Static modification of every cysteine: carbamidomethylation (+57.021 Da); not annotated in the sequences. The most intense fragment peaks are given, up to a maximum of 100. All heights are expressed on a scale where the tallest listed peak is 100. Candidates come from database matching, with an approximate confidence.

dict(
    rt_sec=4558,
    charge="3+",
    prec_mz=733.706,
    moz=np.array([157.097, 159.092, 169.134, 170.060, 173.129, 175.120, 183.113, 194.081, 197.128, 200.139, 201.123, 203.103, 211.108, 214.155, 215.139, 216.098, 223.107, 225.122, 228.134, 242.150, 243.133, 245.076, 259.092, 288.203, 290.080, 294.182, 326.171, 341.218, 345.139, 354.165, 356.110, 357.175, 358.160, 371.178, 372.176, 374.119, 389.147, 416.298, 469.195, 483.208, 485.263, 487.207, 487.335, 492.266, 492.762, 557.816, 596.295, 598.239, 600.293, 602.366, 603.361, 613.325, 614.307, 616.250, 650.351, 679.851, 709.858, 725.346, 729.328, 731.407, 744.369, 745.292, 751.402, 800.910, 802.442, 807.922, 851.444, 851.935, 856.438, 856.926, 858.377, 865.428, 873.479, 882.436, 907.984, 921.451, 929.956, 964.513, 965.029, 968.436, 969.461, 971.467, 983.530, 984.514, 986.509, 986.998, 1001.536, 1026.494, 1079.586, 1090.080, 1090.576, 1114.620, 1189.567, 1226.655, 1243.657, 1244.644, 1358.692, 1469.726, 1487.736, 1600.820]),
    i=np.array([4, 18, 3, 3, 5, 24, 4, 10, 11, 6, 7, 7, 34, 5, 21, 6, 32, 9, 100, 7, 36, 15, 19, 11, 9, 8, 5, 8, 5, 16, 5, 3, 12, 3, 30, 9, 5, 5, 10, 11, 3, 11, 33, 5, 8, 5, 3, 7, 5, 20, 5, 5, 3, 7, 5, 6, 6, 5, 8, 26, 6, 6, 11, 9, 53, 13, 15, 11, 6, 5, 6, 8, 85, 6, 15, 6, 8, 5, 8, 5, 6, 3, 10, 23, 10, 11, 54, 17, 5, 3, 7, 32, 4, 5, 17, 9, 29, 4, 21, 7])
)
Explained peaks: 175.120: y1 +R, 288.203: y2 +L, 416.298: y3 +K, 487.335: y4 +A, 602.366: y5 +D, 731.407: y6 +E, 802.442: y7 +A, 873.479: y8 +A, 1001.536: y9 +Q, 1114.620: y10 +L, 557.816: y10 2+, 1243.657: y11 +E, 1358.692: y12 +D, 679.851: y12 2+, 1487.736: y13 +E, 744.369: y13 2+, 1600.820: y14 +L, 800.910: y14 2+, 865.428: y15 2+ +E, 929.956: y16 2+ +E, 986.509: y17 2+ +I, 228.134: b2 +VQ, 341.218: b3 +I, 983.530: y9-H2O, 984.514: y9-NH3, 492.266: y9-H2O 2+, 492.762: y9-NH3 2+, 613.325: y11-H2O 2+, 1469.726: y13-H2O, 856.926: y15-NH3 2+, 921.451: y16-NH3 2+, 211.108: b2-NH3, 200.139: a2, 214.155: int(QI-CO), 215.139: int(IE-CO), 225.122: int(IE-H2O), 242.150: int(QI), 243.133: int(IE), 245.076: int(ED), 259.092: int(EE), 354.165: int(IEE-H2O), 356.110: int(EDE-H2O), 358.160: int(LED), 372.176: int(IEE), 374.119: int(EDE), 485.263: int(IEEL), 487.207: int(ELED)
Likeliest peptide: VQIEELEDELQAAEDAKLR
Reliability: 90%
Formula: C93H155N25O36 | Calculated mass: 2198.1067 Da | Bond coverage: 17 of 18 | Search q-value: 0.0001 | Species: Dreissena polymorpha | Stretches of unproven order: V1-Q2

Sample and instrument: The sample was sourced from Dreissena polymorpha. The study looks for immune proteins of the zebra mussel Dreissena polymorpha by exposing pooled hemolymph ex vivo for 4 h to the protozoan Cryptosporidium parvum or to RNA poly I:C (a virus mimic), against unexposed controls. Hemocytes and plasma were analysed separately by label-free shotgun proteomics, with five replicates per condition and compartment. Proteins were digested with trypsin. Data acquired on Q Exactive HF.